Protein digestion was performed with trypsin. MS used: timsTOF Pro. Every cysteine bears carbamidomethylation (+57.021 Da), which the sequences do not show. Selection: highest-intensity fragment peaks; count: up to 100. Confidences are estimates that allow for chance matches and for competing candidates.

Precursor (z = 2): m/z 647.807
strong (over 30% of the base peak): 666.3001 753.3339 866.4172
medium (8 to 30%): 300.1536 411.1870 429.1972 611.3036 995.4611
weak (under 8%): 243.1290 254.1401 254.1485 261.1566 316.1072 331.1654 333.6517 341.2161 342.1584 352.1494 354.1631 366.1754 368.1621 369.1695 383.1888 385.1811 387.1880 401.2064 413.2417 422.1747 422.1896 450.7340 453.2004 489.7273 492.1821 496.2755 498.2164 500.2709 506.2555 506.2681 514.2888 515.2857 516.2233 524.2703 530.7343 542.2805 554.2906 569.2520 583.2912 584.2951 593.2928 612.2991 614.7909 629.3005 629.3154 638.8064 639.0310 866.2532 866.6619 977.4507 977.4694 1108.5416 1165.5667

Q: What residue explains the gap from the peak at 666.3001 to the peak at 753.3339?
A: The match is serine (S): gap 87.0338, residue mass 87.0320.

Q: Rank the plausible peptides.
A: EGIELSPFCSR
Confidence: very strong, 99%

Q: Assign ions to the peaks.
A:
| m/z | ion |
|---|---|
| 300.1536 | b3 |
| 333.6517 | y5++ |
| 368.1621 | y6-H2O++ |
| 411.1870 | b4-H2O |
| 413.2417 | internal GIEL |
| 422.1747 | y3 |
| 429.1972 | b4 |
| 514.2888 | a5 |
| 524.2703 | b5-H2O |
| 542.2805 | b5 |
| 569.2520 | y4 |
| 583.2912 | y10++ |
| 611.3036 | b6-H2O |
| 629.3154 | b6 |
| 638.8064 | prec-H2O++ |
| 666.3001 | y5 |
| 753.3339 | y6 |
| 866.4172 | y7 |
| 977.4507 | y8-H2O |
| 995.4611 | y8 |
| 1108.5416 | y9 |
| 1165.5667 | y10 |

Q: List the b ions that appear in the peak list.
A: b3, b4, b5 and b6.

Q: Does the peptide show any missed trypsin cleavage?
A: No missed cleavages.

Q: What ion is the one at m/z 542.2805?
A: The peak at m/z 542.2805 is assigned to b5, which represents the first 5 residues (EGIEL), charge 1+.

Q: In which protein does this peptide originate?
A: Lysophospholipase (DAPK24_053090, A0AAV5RBU4, Pichia kluyveri), residues 592 to 602.